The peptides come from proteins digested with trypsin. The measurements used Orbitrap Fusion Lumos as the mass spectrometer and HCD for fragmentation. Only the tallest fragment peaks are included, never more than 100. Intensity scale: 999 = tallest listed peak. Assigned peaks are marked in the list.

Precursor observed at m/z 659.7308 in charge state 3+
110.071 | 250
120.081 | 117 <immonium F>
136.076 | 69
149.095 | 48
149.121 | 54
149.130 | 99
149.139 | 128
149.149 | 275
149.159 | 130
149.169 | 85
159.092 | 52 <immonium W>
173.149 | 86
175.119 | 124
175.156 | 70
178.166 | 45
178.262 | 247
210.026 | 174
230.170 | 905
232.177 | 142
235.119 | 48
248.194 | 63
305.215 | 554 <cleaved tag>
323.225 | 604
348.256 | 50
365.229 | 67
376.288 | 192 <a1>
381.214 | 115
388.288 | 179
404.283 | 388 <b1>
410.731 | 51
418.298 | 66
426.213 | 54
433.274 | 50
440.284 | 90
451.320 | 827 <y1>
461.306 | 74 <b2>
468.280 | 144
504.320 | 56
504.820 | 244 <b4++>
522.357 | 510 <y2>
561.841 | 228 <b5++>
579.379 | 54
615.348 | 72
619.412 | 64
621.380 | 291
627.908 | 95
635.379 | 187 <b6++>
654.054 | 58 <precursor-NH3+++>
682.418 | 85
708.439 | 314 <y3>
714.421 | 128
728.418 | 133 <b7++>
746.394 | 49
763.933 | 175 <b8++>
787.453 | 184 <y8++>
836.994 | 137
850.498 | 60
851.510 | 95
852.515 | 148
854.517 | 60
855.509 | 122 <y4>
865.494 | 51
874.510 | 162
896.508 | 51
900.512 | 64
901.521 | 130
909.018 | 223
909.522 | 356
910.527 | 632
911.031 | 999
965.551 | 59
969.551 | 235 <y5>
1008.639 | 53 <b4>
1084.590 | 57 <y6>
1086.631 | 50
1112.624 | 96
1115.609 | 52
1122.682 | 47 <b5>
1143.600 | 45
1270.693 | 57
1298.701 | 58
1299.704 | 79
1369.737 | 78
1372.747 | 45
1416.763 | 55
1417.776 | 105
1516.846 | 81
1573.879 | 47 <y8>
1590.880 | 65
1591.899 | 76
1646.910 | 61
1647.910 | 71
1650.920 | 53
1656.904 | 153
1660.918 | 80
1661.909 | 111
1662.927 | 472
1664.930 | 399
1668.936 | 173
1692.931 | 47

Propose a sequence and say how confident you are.
1) [+304.2071]-VGK[+304.2071]DNFWAK[+304.2071] | very strong

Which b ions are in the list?
b1, b2, b4, b5, b6, b7 and b8.

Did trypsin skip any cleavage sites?
The number of missed sites is 1: after K3.

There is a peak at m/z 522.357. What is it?
You are looking at y2 at m/z 522.357, which corresponds to the last 2 residues (AK), charge 1+.

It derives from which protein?
Drebrin-like protein (Dbnl, Q62418), residues 174 to 182.